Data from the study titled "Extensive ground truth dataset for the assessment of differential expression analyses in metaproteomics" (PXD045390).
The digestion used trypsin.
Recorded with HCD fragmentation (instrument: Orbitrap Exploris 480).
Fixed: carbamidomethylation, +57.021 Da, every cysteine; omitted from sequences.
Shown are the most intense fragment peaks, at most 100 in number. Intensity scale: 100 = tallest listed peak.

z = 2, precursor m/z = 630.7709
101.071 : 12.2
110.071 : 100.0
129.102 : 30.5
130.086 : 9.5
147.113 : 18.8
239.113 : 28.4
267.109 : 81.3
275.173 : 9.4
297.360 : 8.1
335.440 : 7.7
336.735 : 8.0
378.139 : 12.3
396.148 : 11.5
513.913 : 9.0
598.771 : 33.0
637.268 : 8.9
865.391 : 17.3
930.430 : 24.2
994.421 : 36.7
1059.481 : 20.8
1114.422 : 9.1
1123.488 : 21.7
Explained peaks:
y1 +K	147.113
y2 +Q	275.173
y8	865.391
y9 +E	994.421
y10 +E	1123.488
b2 +HE	267.109
b3 +E	396.148
b6 +GPS	637.268
b10	1114.422
y1-18	129.102
y1-17	130.086
y9-64	930.430
y10-64	1059.481
b3-18	378.139
a2	239.113
parent-64^2	598.771
imm. Q	101.071
imm. H	110.071
Proposed sequence: HEEGPSAM[+15.9949]MQK (confidence 70%); or HEEGPSAMM[+15.9949]QK (confidence 30%)
Measured neutral mass: 1259.527 Da